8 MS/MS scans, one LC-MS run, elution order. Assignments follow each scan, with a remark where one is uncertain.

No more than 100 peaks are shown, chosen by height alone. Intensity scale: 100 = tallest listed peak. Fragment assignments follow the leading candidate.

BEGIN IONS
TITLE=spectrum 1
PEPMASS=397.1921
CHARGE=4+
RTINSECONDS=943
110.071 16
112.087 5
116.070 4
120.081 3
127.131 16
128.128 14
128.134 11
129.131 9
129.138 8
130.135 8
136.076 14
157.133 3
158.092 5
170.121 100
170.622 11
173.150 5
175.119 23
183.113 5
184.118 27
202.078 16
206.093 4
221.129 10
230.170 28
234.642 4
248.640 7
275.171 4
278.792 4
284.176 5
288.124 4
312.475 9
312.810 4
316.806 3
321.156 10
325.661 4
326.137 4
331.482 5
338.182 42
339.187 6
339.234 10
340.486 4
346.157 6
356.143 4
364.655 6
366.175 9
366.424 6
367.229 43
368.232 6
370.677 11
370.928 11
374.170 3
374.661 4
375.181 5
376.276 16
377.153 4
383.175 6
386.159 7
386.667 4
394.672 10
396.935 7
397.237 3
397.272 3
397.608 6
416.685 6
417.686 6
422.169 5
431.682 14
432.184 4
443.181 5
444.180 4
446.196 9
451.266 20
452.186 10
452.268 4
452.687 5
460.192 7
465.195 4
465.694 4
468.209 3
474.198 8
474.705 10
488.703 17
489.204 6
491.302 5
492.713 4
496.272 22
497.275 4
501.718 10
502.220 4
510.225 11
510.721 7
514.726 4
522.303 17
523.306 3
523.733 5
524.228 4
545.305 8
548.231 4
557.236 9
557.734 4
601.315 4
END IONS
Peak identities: 175.12 = y1, 338.18 = y2, 451.27 = y3, 522.30 = y4, 367.23 = b1, 184.12 = b1 2+, 496.27 = b2, 248.64 = b2 2+, 374.66 = b4 2+, 431.68 = b5 2+, 158.09 = y1-NH3, 321.16 = y2-NH3, 339.23 = a1, 110.07 = imm. H, 112.09 = imm. R-NH3, 136.08 = imm. Y, 230.17 = tag ion, 127.13 = reporter ion, 128.13 = reporter ion, 128.13 = reporter ion, 129.13 = reporter ion, 129.14 = reporter ion, 130.14 = reporter ion, 339.19 = y2 13C, 368.23 = b1 13C, 432.18 = b5 2+ 13C, 452.27 = y3 13C, 497.28 = b2 13C, 523.31 = y4 13C
Rank 1: (tmt)-HEVDNTTAIYR plus a calcium ion in place of two protons (+37.947 Da), site not determined [high]

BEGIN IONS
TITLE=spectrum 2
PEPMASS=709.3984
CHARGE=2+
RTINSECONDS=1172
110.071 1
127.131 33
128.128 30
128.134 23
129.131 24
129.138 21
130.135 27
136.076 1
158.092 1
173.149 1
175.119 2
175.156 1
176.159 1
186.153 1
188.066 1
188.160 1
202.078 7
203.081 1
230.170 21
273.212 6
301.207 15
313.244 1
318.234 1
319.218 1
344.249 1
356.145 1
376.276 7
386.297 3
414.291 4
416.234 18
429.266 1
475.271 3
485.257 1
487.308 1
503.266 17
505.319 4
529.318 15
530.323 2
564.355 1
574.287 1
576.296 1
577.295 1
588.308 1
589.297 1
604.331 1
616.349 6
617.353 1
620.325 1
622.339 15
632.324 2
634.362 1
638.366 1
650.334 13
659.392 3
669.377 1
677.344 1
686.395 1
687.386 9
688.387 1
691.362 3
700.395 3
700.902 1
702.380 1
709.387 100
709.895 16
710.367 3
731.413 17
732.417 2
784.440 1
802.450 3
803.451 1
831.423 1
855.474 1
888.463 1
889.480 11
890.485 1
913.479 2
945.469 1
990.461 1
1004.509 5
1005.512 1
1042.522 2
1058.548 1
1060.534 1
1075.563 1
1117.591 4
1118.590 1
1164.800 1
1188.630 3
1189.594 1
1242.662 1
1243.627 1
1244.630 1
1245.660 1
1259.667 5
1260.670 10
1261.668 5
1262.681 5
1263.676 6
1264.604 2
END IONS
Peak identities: 376.28 = y1, 505.32 = y2, 634.36 = y3, 731.41 = y4, 802.45 = y5, 889.48 = y6, 1004.51 = y7, 1117.59 = y8, 301.21 = b1, 414.29 = b2, 529.32 = b3, 616.35 = b4, 687.39 = b5, 784.44 = b6, 913.48 = b7, 1042.52 = b8, 487.31 = y2-H2O, 669.38 = b5-H2O, 273.21 = a1, 386.30 = a2, 659.39 = a5, 700.40 = p-H2O 2+, 356.15 = internal-PEE, 230.17 = tag ion, 127.13 = reporter ion, 128.13 = reporter ion, 128.13 = reporter ion, 129.13 = reporter ion, 129.14 = reporter ion, 130.14 = reporter ion, 530.32 = b3 13C, 617.35 = b4 13C, 688.39 = b5 13C, 700.90 = p-H2O 2+ 13C, 732.42 = y4 13C, 803.45 = y5 13C, 890.49 = y6 13C, 1005.51 = y7 13C, 1118.59 = y8 13C
Rank 1: (tmt)-AIDSAPEEK(tmt) [very high]
Mods: a TMT 6/10/11-plex tag on the N-terminus and a TMT 6/10/11-plex tag on K9
Chemical formula: C56[13C]8H106N12[15N]2O21
Order taken from the database: none

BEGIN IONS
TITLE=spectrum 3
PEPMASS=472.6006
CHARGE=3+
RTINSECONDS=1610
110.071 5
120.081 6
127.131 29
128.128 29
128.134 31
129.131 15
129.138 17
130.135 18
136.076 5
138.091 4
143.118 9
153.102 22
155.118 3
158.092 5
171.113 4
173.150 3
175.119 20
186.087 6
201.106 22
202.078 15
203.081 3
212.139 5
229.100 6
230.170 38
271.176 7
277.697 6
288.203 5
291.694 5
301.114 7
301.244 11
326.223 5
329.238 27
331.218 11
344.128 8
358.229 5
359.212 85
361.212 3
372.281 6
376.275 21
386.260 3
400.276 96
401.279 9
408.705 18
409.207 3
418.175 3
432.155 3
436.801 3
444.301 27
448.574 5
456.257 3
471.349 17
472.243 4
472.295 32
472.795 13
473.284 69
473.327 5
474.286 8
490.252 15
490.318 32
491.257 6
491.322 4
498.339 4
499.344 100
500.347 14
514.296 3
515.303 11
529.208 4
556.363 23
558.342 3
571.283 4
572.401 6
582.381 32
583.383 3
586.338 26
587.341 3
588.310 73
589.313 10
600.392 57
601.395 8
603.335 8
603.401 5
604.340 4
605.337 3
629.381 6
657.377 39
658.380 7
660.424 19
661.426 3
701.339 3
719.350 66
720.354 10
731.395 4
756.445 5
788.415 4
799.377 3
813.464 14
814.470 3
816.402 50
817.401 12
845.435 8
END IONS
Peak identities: 175.12 = y1, 288.20 = y2, 588.31 = y5, 719.35 = y6, 816.40 = y7, 408.71 = y7 2+, 329.24 = b1, 400.28 = b2, 499.34 = b3, 600.39 = b4, 158.09 = y1-NH3, 271.18 = y2-NH3, 456.26 = y4-NH3, 571.28 = y5-NH3, 799.38 = y7-NH3, 582.38 = b4-H2O, 301.24 = a1, 372.28 = a2, 572.40 = a4, 143.12 = internal-AV-CO, 171.11 = internal-AV, 186.09 = internal-GQ, 201.11 = internal-PM-CO, 229.10 = internal-PM, 301.11 = internal-N(deam)GQ, 344.13 = internal-PMN(deam), 432.16 = internal-MN(deam)GQ, 529.21 = internal-PMN(deam)GQ, 230.17 = tag ion, 127.13 = reporter ion, 128.13 = reporter ion, 128.13 = reporter ion, 129.13 = reporter ion, 129.14 = reporter ion, 130.14 = reporter ion, 401.28 = b2 13C, 409.21 = y7 2+ 13C, 500.35 = b3 13C, 583.38 = b4-H2O 13C, 589.31 = y5 13C, 601.40 = b4 13C, 720.35 = y6 13C, 817.40 = y7 13C
Rank 1: (tmt)-VAVTPMN(deam)GQIR [high]
Mods: a TMT 6/10/11-plex tag on the N-terminus and deamidation on N7
Chemical formula: C58[13C]4H107N16[15N]O18S
Order taken from the database: N7-Q9

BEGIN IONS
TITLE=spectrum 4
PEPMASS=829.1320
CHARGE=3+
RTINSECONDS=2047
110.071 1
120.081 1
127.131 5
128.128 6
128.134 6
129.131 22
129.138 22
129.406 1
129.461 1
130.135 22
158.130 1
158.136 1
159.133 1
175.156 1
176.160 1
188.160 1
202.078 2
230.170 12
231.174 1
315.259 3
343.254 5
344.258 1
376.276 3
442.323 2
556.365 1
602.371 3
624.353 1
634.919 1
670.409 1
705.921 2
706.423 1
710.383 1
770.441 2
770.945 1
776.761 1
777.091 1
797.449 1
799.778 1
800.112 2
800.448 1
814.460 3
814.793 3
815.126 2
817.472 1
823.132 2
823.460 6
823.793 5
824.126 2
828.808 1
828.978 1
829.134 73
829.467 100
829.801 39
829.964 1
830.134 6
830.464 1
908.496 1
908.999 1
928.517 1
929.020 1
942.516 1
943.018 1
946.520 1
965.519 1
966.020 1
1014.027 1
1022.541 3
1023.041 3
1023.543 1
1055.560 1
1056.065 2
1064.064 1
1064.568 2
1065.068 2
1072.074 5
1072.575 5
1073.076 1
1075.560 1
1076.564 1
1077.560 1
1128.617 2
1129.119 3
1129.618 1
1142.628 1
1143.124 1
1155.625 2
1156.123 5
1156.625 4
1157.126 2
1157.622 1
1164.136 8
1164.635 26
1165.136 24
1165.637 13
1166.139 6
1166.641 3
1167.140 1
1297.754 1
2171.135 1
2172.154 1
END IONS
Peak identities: -
Rank 1: unassigned

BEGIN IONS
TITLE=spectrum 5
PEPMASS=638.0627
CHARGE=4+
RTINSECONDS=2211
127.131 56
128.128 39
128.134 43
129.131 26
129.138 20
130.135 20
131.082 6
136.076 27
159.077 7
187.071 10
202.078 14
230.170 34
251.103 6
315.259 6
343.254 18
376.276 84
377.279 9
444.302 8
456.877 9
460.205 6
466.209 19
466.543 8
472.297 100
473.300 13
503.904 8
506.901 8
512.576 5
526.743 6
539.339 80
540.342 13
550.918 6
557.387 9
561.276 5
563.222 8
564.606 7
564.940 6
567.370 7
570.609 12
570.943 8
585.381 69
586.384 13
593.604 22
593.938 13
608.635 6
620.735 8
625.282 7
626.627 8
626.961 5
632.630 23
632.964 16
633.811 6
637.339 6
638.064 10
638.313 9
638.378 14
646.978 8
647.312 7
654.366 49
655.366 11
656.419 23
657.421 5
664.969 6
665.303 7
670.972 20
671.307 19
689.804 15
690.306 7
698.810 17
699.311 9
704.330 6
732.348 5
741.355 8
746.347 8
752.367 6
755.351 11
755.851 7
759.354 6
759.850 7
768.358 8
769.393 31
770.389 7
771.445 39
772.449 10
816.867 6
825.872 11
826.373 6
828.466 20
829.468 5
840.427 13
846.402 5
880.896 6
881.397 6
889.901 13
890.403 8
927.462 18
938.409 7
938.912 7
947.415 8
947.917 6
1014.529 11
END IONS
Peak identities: 376.28 = y1, 539.34 = y2, 654.37 = y3, 769.39 = y4, 840.43 = y5, 927.46 = y6, 704.33 = y10 2+, 768.36 = y11 2+, 825.87 = y12 2+, 889.90 = y14 2+, 947.42 = y15 2+, 343.25 = b1, 472.30 = b2, 585.38 = b3, 656.42 = b4, 771.45 = b5, 828.47 = b6, 1014.53 = b8, 752.37 = y4-NH3, 759.35 = y11-H2O 2+, 759.85 = y11-NH3 2+, 816.87 = y12-H2O 2+, 880.90 = y14-H2O 2+, 938.41 = y15-H2O 2+, 567.37 = b3-H2O, 315.26 = a1, 444.30 = a2, 557.39 = a3, 633.81 = p-NH3 4+, 638.06 = p 4+, 131.08 = internal-SA-CO, 159.08 = internal-SA, 187.07 = internal-AD, 136.08 = imm. Y, 230.17 = tag ion, 127.13 = reporter ion, 128.13 = reporter ion, 128.13 = reporter ion, 129.13 = reporter ion, 129.14 = reporter ion, 130.14 = reporter ion, 377.28 = y1 13C, 473.30 = b2 13C, 540.34 = y2 13C, 586.38 = b3 13C, 638.31 = p 4+ 13C, 655.37 = y3 13C, 657.42 = b4 13C, 770.39 = y4 13C, 772.45 = b5 13C, 826.37 = y12 2+ 13C, 829.47 = b6 13C, 881.40 = y14-H2O 2+ 13C, 890.40 = y14 2+ 13C, 938.91 = y15-H2O 2+ 13C, 947.92 = y15 2+ 13C
Rank 1: (tmt)-LEIADGADQSELLSADDYK(tmt), carrying a calcium ion in place of two protons (+37.947 Da) at an undetermined site [high]

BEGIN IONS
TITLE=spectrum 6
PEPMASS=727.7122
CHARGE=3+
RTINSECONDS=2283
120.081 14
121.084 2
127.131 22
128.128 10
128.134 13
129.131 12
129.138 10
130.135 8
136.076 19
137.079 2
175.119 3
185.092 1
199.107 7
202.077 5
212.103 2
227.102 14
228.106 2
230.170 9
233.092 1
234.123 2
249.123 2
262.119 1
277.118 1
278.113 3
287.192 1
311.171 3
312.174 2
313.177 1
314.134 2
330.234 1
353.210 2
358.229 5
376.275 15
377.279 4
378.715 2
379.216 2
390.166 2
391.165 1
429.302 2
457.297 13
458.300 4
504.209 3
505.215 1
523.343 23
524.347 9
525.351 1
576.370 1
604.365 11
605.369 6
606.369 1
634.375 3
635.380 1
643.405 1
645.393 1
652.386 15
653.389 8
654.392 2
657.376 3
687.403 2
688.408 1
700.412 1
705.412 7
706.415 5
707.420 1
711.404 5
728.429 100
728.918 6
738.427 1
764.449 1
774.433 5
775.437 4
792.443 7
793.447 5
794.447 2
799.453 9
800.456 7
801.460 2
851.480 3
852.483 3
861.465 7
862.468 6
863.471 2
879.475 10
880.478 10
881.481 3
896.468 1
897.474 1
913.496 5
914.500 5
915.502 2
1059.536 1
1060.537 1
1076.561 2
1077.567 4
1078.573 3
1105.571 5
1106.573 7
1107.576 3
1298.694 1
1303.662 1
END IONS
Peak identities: 376.28 = y1, 523.34 = y2, 652.39 = y3, 799.45 = y4, 913.50 = y5, 1076.56 = y6, 287.19 = b1, 358.23 = b2, 457.30 = b3, 604.37 = b4, 705.41 = b5, 792.44 = b6, 879.48 = b7, 1105.57 = b9, 634.38 = y3-H2O, 896.47 = y5-NH3, 1059.54 = y6-NH3, 687.40 = b5-H2O, 774.43 = b6-H2O, 861.47 = b7-H2O, 330.23 = a2, 429.30 = a3, 576.37 = a4, 764.45 = a6, 851.48 = a7, 185.09 = internal-SP, 199.11 = internal-PE-CO, 227.10 = internal-PE, 234.12 = internal-NF-CO, 249.12 = internal-FT, 262.12 = internal-NF, 277.12 = internal-FE, 278.11 = internal-YN, 314.13 = internal-SPE, 390.17 = internal-PEY, 504.21 = internal-PEYN, 120.08 = imm. F, 136.08 = imm. Y, 230.17 = tag ion, 127.13 = reporter ion, 128.13 = reporter ion, 128.13 = reporter ion, 129.13 = reporter ion, 129.14 = reporter ion, 130.14 = reporter ion, 121.08 = imm. F 13C, 137.08 = imm. Y 13C, 228.11 = internal-PE 13C, 377.28 = y1 13C, 458.30 = b3 13C, 505.22 = internal-PEYN 13C, 524.35 = y2 13C, 525.35 = y2 13C2, 605.37 = b4 13C, 606.37 = b4 13C2, 635.38 = y3-H2O 13C, 653.39 = y3 13C, 654.39 = y3 13C2, 688.41 = b5-H2O 13C, 706.42 = b5 13C, 707.42 = b5 13C2, 775.44 = b6-H2O 13C, 793.45 = b6 13C, 794.45 = b6 13C2, 800.46 = y4 13C, 801.46 = y4 13C2, 852.48 = a7 13C, 862.47 = b7-H2O 13C, 863.47 = b7-H2O 13C2, 880.48 = b7 13C, 881.48 = b7 13C2, 897.47 = y5-NH3 13C, 914.50 = y5 13C, 915.50 = y5 13C2
Rank 1: (tmt)-GAVFTSSPEYNFEFK(tmt) [very high]
Mods: a TMT 6/10/11-plex tag on the N-terminus and a TMT 6/10/11-plex tag on K15
Chemical formula: C97[13C]8H151N19[15N]2O29
Order taken from the database: P8-E9

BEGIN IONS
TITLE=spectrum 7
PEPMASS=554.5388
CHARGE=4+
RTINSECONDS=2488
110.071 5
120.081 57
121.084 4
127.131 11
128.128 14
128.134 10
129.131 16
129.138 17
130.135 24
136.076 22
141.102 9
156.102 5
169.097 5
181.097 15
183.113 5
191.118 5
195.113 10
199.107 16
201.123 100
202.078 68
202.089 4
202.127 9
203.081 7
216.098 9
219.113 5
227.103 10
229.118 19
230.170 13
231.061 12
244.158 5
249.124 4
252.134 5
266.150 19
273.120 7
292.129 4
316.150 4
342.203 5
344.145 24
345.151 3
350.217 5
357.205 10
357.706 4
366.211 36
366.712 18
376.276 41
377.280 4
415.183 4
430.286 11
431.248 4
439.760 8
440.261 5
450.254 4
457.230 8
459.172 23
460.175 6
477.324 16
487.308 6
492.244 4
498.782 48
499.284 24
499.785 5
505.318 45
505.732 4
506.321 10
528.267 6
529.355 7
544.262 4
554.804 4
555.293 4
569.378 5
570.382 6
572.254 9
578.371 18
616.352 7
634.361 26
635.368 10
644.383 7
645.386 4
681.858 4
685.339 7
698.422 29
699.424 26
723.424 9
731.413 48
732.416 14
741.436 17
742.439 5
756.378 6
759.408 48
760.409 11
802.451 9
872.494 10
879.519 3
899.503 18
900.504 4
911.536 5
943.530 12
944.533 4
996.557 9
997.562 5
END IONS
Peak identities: 376.28 = y1, 505.32 = y2, 634.36 = y3, 731.41 = y4, 366.21 = y4 2+, 802.45 = y5, 899.50 = y6, 450.25 = y6 2+, 996.56 = y7, 498.78 = y7 2+, 229.12 = b2, 344.15 = b3, 459.17 = b4, 572.25 = b5, 685.34 = b6, 756.38 = b7, 487.31 = y2-H2O, 244.16 = y2-H2O 2+, 616.35 = y3-H2O, 357.21 = y4-H2O 2+, 201.12 = a2, 316.15 = a3, 544.26 = a5, 141.10 = internal-PA-CO, 169.10 = internal-PA, 191.12 = internal-AF-CO, 195.11 = internal-PP, 199.11 = internal-PE-CO, 216.10 = internal-TN, 219.11 = internal-AF, 227.10 = internal-PE, 231.06 = internal-DD, 249.12 = internal-FT, 266.15 = internal-PPA, 342.20 = internal-DIL, 457.23 = internal-IDDI, 492.24 = internal-PPAPE, 120.08 = imm. F, 230.17 = tag ion, 127.13 = reporter ion, 128.13 = reporter ion, 128.13 = reporter ion, 129.13 = reporter ion, 129.14 = reporter ion, 130.14 = reporter ion, 121.08 = imm. F 13C, 202.13 = a2 13C, 345.15 = b3 13C, 357.71 = y4-H2O 2+ 13C, 366.71 = y4 2+ 13C, 377.28 = y1 13C, 460.18 = b4 13C, 499.28 = y7 2+ 13C, 499.79 = y7 2+ 13C2, 506.32 = y2 13C, 635.37 = y3 13C, 732.42 = y4 13C, 900.50 = y6 13C, 997.56 = y7 13C
Rank 1: DIDDILAFTTNPPAPEEK(tmt) [very high]
Mods: a TMT 6/10/11-plex tag on K18
Chemical formula: C96[13C]4H156N21[15N]O34
Order taken from the database: D1-I2, F8-N11

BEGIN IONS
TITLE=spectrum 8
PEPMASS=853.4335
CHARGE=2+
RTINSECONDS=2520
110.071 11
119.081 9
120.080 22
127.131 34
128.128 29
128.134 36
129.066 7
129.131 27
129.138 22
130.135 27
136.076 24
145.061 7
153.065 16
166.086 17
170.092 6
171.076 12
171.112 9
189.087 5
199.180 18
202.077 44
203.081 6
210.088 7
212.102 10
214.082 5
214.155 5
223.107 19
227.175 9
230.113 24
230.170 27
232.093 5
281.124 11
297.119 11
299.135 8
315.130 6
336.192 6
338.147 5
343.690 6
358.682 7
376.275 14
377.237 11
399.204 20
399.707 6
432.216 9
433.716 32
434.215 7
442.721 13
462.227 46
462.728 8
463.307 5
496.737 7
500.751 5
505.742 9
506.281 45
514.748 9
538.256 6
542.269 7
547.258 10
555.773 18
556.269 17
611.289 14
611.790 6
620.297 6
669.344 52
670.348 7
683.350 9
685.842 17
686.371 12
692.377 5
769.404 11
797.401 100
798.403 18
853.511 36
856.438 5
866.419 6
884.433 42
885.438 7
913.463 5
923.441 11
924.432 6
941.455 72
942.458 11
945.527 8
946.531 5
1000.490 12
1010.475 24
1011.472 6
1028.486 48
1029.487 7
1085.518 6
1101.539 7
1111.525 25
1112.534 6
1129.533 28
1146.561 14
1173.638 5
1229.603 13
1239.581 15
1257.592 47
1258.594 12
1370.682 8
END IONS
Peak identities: 166.09 = y1, 223.11 = y2, 336.19 = y3, 377.24 = b1, 506.28 = b2, 669.34 = b3, 797.40 = b4, 884.43 = b5, 941.46 = b6, 1028.49 = b7, 1129.53 = b8, 1257.59 = b9, 1370.68 = b10, 866.42 = b5-H2O, 923.44 = b6-H2O, 924.43 = b6-NH3, 1010.48 = b7-H2O, 1111.53 = b8-H2O, 1239.58 = b9-H2O, 769.40 = a4, 856.44 = a5, 913.46 = a6, 1000.49 = a7, 1101.54 = a8, 1229.60 = a9, 145.06 = internal-SG, 171.08 = internal-ST-H2O, 171.11 = internal-LG, 189.09 = internal-ST, 199.18 = internal-LL-CO, 212.10 = internal-TQ-H2O, 214.08 = internal-SGS-H2O, 227.18 = internal-LL, 230.11 = internal-TQ, 232.09 = internal-SGS, 120.08 = imm. F, 136.08 = imm. Y, 230.17 = tag ion, 127.13 = reporter ion, 128.13 = reporter ion, 128.13 = reporter ion, 129.13 = reporter ion, 129.14 = reporter ion, 130.14 = reporter ion, 670.35 = b3 13C, 798.40 = b4 13C, 885.44 = b5 13C, 942.46 = b6 13C, 1011.47 = b7-H2O 13C, 1029.49 = b7 13C, 1112.53 = b8-H2O 13C, 1258.59 = b9 13C
Rank 1: (tmt)-FEYQSGSTQLLGF [very high]
Mods: a TMT 6/10/11-plex tag on the N-terminus
Chemical formula: C76[13C]4H117N16[15N]O24
Order taken from the database: none

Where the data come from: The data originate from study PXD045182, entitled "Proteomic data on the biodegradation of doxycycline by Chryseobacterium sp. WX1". Sample species: Chryseobacterium sp. P567. The sample: strain: WX1; material: cells; time: 24 h; medium: doxycycline degradation medium. Proteins were proteolysed with trypsin. The fragmentation method was HCD, and the measurements were made on Orbitrap Exploris 480.